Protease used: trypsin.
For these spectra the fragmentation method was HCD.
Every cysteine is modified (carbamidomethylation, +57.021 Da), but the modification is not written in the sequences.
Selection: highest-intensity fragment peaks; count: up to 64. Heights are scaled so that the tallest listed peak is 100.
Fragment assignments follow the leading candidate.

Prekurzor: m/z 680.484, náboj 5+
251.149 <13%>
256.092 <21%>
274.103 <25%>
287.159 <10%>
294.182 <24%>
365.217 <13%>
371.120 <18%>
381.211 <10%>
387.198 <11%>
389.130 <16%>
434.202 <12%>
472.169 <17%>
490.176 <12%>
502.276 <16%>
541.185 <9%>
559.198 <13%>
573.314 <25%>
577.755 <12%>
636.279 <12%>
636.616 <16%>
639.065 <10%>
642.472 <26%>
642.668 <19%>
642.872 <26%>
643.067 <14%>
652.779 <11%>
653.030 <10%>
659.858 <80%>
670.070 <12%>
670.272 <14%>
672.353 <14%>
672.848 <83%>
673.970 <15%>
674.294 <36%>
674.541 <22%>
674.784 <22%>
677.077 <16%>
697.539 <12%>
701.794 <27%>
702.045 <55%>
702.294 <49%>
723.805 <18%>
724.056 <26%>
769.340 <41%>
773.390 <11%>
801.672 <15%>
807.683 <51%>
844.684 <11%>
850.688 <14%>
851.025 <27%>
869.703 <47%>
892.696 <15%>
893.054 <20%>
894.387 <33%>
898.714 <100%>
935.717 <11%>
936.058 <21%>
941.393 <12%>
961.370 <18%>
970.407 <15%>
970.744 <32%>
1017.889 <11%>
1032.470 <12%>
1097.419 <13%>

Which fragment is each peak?
294.182: y2 +FK; 365.217: y3 +A; 502.276: y4 +H; 573.314: y5 +A; 287.159: y5 2+; 773.390: y7 +AE; 387.198: y7 2+; 1032.470: y10 +SGD; 769.340: y20 3+; 807.683: y21 3+ +D; 850.688: y22 3+ +E; 869.703: y23 3+ +G; 898.714: y24 3+ +S; 941.393: y25 3+ +Q; 970.407: y26 3+ +S; 274.103: b3 +DGT; 389.130: b4 +D; 490.176: b5 +T; 256.092: b3-H2O; 371.120: b4-H2O; 472.169: b5-H2O; 559.198: b6-H2O; 677.077: prec-NH3 5+; 851.025: y22 3+ isotope; 970.744: y26 3+ isotope

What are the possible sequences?
DGTDTSQSGEDGGCWQREREDSGDAEAHAFK
Reliability: firm, 99%
Alternative assignments: none